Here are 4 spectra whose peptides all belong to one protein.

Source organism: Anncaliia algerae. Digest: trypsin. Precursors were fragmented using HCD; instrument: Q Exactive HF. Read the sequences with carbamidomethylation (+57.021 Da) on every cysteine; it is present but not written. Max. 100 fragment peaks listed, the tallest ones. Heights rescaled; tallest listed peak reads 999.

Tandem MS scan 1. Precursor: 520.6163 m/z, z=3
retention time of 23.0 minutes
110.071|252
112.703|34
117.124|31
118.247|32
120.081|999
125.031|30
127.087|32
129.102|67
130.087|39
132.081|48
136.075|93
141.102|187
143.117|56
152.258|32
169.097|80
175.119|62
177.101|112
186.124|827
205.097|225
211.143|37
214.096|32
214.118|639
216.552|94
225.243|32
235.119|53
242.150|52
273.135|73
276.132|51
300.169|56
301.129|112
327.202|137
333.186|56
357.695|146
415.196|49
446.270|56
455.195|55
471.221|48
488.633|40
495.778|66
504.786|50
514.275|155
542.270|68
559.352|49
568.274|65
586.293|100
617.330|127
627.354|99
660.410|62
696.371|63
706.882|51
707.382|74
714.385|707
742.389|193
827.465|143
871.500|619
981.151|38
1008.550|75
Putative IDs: {"FGALYHPNTLITGR": "near certain, 99%"}
Peaks accounted for:
ion	m/z
Imm-H	110.071
Imm-F	120.081
Imm-Y	136.075
y1	175.119
a2	177.101
b2	205.097
internal-GAL	242.150
b3	276.132
y3	333.186
y4	446.270
y9-18^2	495.778
y9^2	504.786
y5	559.352
y6	660.410
y13^2	706.882
y13^2 isotope	707.382
y8	871.500
y9	1008.550
Likely also present: NVIPPEMLK (2+, m/z 520.79): b2 214.118, b3 327.202, y5 617.330, y6 714.385, y7 827.465

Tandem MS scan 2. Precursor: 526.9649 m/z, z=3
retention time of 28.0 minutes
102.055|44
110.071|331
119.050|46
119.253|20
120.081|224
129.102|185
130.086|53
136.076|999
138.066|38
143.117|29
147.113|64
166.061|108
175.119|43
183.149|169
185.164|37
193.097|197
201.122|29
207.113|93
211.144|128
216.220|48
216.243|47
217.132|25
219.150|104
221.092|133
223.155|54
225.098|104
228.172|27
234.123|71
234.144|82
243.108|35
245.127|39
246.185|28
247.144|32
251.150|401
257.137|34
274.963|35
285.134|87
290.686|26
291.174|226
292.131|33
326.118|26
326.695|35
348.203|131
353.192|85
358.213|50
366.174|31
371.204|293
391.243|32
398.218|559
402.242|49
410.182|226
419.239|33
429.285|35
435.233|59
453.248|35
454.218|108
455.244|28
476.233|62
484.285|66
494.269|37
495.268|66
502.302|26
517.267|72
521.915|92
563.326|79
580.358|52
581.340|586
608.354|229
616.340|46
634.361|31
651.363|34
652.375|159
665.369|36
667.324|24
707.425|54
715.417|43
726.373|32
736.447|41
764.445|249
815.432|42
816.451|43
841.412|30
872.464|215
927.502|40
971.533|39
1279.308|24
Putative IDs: {"IHFPLVGYAPLHSK": "near certain, 99%"}
Peaks accounted for:
ion	m/z
Imm-H	110.071
Imm-F	120.081
y1-18	129.102
y1-17	130.086
Imm-Y	136.076
y1	147.113
internal-PL-28	183.149
internal-GY-28	193.097
internal-PL	211.144
internal-FP-28	217.132
internal-GY	221.092
a2	223.155
internal-HS	225.098
y2	234.144
internal-FP	245.127
b2	251.150
internal-HF-28	257.137
internal-HF	285.134
y5^2	291.174
internal-GYA	292.131
y6^2	326.695
internal-PLH	348.203
y3-18	353.192
internal-FPL	358.213
y3	371.204
b3	398.218
internal-APLH	419.239
internal-PLHS	435.233
y4	484.285
b4	495.268
y5-18	563.326
a5	580.358
y5	581.340
b5	608.354
y6-18	634.361
y6	652.375
b6	707.425
a7	736.447
b7	764.445
y7	815.432
y8	872.464
b8	927.502
y9	971.533

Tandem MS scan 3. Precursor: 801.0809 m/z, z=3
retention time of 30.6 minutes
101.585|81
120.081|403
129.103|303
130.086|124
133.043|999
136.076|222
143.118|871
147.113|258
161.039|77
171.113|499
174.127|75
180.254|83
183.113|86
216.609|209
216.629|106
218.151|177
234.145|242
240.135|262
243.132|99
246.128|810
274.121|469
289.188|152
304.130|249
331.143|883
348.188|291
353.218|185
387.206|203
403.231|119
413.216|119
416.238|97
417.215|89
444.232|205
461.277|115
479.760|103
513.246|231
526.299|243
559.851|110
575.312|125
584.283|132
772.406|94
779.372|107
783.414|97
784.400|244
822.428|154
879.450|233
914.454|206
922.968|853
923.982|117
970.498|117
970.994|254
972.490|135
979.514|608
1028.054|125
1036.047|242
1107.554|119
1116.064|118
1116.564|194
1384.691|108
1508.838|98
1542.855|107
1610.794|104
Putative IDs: {"AVCLLSNTTAIREPWNNLNSK": "near certain, 99%"}
Peaks accounted for:
ion	m/z
y1-18	129.103
y1-17	130.086
Imm-C(cam)	133.043
a2	143.118
y1	147.113
b2	171.113
y2	234.145
internal-CL-28	246.128
internal-CL	274.121
b3	331.143
y3	348.188
internal-CLL	387.206
b4	444.232
y4	461.277
y5	575.312
y14^2	822.428
y15^2	879.450
y16-17^2	914.454
y16^2	922.968
y17-18^2	970.498
b17^2	970.994
y8	972.490
y17^2	979.514
y18^2	1036.047
y19-17^2	1107.554
y19^2	1116.064
y19^2 isotope	1116.564

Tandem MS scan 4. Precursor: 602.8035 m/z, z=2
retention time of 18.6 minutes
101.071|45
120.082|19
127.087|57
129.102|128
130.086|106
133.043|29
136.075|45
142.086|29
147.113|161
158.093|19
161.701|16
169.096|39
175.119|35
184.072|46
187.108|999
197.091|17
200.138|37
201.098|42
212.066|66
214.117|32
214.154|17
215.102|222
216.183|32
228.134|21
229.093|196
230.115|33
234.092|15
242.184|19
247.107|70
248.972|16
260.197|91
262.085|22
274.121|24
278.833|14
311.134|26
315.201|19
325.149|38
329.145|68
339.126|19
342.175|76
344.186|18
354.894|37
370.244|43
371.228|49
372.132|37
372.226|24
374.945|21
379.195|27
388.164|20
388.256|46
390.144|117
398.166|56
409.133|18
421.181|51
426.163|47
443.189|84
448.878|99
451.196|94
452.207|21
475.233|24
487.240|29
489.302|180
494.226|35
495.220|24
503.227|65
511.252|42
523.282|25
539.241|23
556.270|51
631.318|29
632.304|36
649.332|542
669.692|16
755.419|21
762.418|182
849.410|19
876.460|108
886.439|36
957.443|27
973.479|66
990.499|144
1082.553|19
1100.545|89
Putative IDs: {"DVNNICTQIK": "near certain, 99%"}
Peaks accounted for:
ion	m/z
Imm-Q	101.071
y1-18	129.102
y1-17	130.086
Imm-C(cam)	133.043
y1	147.113
a2	187.108
b2-18	197.091
internal-NI-28	200.138
internal-NN-28	201.098
internal-VN	214.117
b2	215.102
internal-NI	228.134
internal-NN	229.093
internal-TQ	230.115
internal-CT-28	234.092
y2-18	242.184
y2	260.197
internal-CT	262.085
internal-IC	274.121
b3-18	311.134
b3	329.145
internal-NNI	342.175
y3-18	370.244
y3-17	371.228
internal-CTQ-18	372.132
internal-NIC	388.164
y3	388.256
internal-CTQ	390.144
b4-17	426.163
b4	443.189
y8-17^2	487.240
y4	489.302
internal-ICTQ	503.227
b5-17	539.241
b5	556.270
y5-18	631.318
y5-17	632.304
y5	649.332
y6	762.418
y7	876.460
y8-17	973.479
y8	990.499

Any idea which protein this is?
Tubulin alpha chain (H312_02570, A0A059EZ94).

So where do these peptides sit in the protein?
FGALYHPNTLITGR (91-104), IHFPLVGYAPLHSK (272-285), DVNNICTQIK (334-343), AVCLLSNTTAIREPWNNLNSK (381-401).

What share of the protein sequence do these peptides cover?
Covered residues: 59/446 (13%).